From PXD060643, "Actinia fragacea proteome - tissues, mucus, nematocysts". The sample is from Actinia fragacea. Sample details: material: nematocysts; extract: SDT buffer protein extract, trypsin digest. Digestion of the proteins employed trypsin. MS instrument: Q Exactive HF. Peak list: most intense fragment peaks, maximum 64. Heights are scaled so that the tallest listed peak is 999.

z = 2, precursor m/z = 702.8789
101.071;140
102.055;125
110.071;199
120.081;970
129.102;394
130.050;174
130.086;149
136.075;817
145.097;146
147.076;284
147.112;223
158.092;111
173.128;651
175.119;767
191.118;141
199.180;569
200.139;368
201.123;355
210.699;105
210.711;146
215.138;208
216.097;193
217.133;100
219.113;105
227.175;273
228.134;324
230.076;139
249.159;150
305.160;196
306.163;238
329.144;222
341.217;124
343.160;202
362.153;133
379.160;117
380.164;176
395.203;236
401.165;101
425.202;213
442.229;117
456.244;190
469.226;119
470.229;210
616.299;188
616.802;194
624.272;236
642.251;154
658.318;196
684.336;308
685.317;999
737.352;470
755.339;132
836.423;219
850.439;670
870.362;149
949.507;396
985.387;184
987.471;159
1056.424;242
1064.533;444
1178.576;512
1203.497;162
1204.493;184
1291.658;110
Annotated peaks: imm(Y) (136.075), y1-NH3 (158.092), y1 (175.119), a2 (199.180), b2 (227.175), internal NDV (329.144), b3 (341.217), internal LND (343.160), y3 (395.203), internal LNDV (442.229), b4 (456.244), y5 (624.272), y6 (737.352), y7 (850.439), y8 (949.507), y9 (1064.533), y10 (1178.576), y11 (1291.658)
Possible peptides:
* ILNDVILNDYGR: very strong
Modified residues: none
Chemical formula: C62H101N17O20
Error: +1.7 ppm
Bond coverage: 9 of 11
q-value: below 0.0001
From protein: Uncharacterized protein LOC116302627 (LOC116302627, A0A6P8IMP1)
Location: 306-317
Precursor neutral mass: 1403.743 Da